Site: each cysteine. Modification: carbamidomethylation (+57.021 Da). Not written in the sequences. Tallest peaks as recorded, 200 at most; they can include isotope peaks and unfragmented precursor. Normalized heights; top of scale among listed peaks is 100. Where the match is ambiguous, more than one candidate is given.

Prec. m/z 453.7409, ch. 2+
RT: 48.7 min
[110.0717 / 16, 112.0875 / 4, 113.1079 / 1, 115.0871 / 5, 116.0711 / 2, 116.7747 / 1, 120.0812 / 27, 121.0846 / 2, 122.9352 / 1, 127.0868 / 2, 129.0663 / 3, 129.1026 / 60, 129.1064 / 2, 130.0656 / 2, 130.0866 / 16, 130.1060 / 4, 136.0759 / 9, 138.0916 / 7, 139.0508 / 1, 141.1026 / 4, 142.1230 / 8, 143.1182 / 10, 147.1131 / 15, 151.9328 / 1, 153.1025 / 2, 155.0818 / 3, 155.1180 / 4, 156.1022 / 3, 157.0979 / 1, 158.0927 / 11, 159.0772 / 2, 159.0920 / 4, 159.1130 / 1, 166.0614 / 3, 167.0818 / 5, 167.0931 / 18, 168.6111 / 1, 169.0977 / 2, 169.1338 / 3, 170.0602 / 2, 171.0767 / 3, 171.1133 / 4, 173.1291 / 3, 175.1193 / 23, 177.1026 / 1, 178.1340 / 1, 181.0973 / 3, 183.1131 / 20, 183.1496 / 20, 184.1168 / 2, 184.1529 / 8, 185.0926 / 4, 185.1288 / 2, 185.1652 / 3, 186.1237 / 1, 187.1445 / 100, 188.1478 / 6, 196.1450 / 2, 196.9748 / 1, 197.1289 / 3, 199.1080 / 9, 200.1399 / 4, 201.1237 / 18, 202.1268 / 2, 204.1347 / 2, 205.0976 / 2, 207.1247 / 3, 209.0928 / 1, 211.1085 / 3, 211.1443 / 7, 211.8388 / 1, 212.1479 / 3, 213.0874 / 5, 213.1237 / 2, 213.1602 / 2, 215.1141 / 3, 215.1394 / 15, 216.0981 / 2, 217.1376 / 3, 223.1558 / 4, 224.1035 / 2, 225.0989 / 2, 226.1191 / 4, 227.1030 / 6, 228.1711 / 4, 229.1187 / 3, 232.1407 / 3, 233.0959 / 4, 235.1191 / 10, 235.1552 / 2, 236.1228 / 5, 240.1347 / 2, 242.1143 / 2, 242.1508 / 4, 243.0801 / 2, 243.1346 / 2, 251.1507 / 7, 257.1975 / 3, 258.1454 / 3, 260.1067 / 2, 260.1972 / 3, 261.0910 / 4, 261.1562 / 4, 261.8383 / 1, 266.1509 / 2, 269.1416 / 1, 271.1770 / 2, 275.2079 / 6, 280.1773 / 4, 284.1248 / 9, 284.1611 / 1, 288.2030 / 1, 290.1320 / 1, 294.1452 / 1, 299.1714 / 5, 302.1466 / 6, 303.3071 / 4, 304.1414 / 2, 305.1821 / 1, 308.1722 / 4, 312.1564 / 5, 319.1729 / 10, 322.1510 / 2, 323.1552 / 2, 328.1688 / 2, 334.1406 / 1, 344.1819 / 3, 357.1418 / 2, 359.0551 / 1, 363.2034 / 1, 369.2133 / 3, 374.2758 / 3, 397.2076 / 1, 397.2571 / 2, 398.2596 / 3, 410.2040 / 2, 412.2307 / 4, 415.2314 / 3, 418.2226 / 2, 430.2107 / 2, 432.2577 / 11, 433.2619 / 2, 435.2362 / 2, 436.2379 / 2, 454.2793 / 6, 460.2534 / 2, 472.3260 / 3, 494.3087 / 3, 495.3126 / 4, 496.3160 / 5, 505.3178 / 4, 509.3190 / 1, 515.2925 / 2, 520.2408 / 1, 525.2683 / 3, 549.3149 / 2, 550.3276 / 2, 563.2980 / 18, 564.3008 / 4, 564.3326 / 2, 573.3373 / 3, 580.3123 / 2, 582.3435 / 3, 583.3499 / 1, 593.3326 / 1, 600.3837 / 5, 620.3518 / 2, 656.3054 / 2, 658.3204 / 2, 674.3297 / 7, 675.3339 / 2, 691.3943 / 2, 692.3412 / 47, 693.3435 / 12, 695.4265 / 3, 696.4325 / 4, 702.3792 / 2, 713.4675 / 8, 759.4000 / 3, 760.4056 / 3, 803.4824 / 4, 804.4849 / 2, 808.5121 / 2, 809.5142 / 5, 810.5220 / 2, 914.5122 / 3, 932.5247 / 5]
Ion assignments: a2+ 187.1445; y6+ 692.3412; y1+ 175.1193; y5+ 563.2980; b2+ 215.1394; y6+ isotope 693.3435; y1-NH3+ 158.0927; y4+ 432.2577; y3+ 319.1729; y6-H2O+ 674.3297; y3-NH3+ 302.1466; a2+ isotope 188.1478; y5+ isotope 564.3008; immonium R-NH3 112.0875; int(LSG) 258.1454; y2+ 232.1407; y4-NH3+ 415.2314; b2-H2O+ 197.1289; b3+ 344.1819; y2-NH3+ 215.1141; int(LSG-H2O) 240.1347; y6-H2O+ isotope 675.3339; y4+ isotope 433.2619
ID: TIEMLSGR [0.99]
Mods: none; Formula: C37H67N11O13S; Theoretical neutral mass: 905.4641 Da; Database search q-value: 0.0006; Protein match: Potassium channel regulatory protein (Kcnrg, Q2TUM3); Protein positions: 132-139; Measured neutral mass: 905.467 Da; Order not fixed by the main ion series: T1-I2

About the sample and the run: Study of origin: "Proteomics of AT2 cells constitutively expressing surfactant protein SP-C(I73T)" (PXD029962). The sample analysed here came from Mus musculus. Recorded for this sample: strain: C57BL/6J; material: isolated lung alveolar type 2 cells; genotype: Sftpc I73T knock-in (I73T/CreERT). Proteolytic enzyme: trypsin. Mass spectrometer: Q Exactive HF. Fragmentation method: HCD.